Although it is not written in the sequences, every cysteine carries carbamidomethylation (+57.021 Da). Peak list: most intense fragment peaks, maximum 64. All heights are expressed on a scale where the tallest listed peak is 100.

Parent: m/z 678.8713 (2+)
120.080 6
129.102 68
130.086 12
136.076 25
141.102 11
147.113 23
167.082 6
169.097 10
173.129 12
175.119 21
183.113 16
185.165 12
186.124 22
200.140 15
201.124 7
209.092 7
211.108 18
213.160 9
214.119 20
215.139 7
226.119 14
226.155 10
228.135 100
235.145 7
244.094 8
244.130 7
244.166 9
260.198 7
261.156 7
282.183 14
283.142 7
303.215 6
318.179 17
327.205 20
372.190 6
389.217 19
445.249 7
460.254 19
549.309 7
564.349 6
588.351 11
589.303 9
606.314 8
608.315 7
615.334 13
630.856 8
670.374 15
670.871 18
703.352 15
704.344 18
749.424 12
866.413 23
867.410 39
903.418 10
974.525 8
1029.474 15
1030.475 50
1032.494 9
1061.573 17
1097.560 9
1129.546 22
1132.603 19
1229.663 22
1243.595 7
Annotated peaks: y1 +K (147.113) | y2 +L (260.198) | y5 +MAS (549.309) | y7 +SI (749.424) | b2 +KD (244.130) | b3 +Q (372.190) | b5 +HV (608.315) | b10 (1097.560) | y1-H2O (129.102) | y1-NH3 (130.086) | y11-NH3²⁺ (606.314) | b2-H2O (226.119)
Suggested sequence: KDQHVSIMASLK
Assignment confidence: probable
Mods: none
Elemental formula: C58H101N17O18S
Share of listed intensity explained: 18%
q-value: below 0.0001
Protein: Microtubule-associated protein 6 (Map6, Q7TSJ2)
Protein's organism: Mus musculus
Observed mass: 1355.728 Da
Probably co-isolated: INVYYNEAAGNK, 2+, precursor 678.33. Ions: b2 (228.135) | y2 (261.156) | y3 (318.179) | b3 (327.205) | y4 (389.217) | y5 (460.254) | y9 (1029.474)

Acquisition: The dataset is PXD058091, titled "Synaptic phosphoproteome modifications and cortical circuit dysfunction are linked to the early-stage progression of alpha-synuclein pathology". Species: Mus musculus. Recorded for this sample: strain: C57; material: sensorimotor cortex homogenate; treatment: alpha-synuclein preformed fibrils; time: 3 months post-injection; extract: phosphopeptide enrichment (PolyMAC). Protein digestion was performed with trypsin. Peptides were fragmented with HCD and the spectra were recorded on Orbitrap Fusion Lumos.